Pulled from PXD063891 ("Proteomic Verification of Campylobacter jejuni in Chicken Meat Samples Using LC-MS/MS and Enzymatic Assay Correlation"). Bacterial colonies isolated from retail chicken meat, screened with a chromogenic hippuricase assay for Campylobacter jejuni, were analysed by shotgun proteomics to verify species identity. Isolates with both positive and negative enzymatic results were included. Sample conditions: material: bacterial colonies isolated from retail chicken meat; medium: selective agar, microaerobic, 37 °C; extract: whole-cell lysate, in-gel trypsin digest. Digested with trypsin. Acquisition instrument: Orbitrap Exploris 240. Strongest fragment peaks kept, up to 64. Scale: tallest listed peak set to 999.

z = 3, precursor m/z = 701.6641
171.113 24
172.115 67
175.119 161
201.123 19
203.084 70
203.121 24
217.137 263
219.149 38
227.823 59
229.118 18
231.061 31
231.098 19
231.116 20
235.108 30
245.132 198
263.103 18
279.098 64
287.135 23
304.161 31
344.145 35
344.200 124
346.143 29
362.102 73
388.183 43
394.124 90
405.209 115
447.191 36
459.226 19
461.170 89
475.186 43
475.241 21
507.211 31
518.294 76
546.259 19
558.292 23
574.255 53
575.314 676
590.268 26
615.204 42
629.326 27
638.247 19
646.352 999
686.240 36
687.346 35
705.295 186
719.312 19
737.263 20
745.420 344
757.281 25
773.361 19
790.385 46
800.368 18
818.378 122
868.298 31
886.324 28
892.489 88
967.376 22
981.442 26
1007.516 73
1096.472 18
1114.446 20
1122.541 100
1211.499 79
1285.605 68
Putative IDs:
* MIVMDDIYDDFVAGLTER, 0.70
* MIVMDDIYDDFVAGITER, 0.30
Observed mass: 2101.970 Da
Peaks accounted for (top candidate):
171.113 24 int. VA
172.115 67 none
175.119 161 y1
201.123 19 int. DI-CO
203.084 70 none
203.121 24 int. VM-CO
217.137 263 a2
219.149 38 none
227.823 59 none
229.118 18 int. DI
231.061 31 int. DD
231.098 19 int. TE
231.116 20 int. VM
235.108 30 int. DF-CO
245.132 198 b2
263.103 18 int. DF
279.098 64 int. YD
287.135 23 y2-NH3
304.161 31 y2
344.145 35 int. DDI
344.200 124 b3
346.143 29 int. VMD
362.102 73 int. MDD
388.183 43 y3-NH3
394.124 90 int. YDD
405.209 115 y3
447.191 36 none
459.226 19 int. IVMD
461.170 89 int. VMDD
475.186 43 int. MDDI
475.241 21 b4
507.211 31 int. DDIY
518.294 76 y4
546.259 19 none
558.292 23 y5-NH3
574.255 53 none
575.314 676 y5
590.268 26 b5
615.204 42 none
629.326 27 y6-NH3
638.247 19 none
646.352 999 y6
686.240 36 none
687.346 35 none
705.295 186 b6
719.312 19 none
737.263 20 none
745.420 344 y7
757.281 25 none
773.361 19 none
790.385 46 a7
800.368 18 b7-H2O
818.378 122 b7
868.298 31 none
886.324 28 none
892.489 88 y8
967.376 22 none
981.442 26 b8
1007.516 73 y9
1096.472 18 b9
1114.446 20 none
1122.541 100 y10
1211.499 79 b10
1285.605 68 y11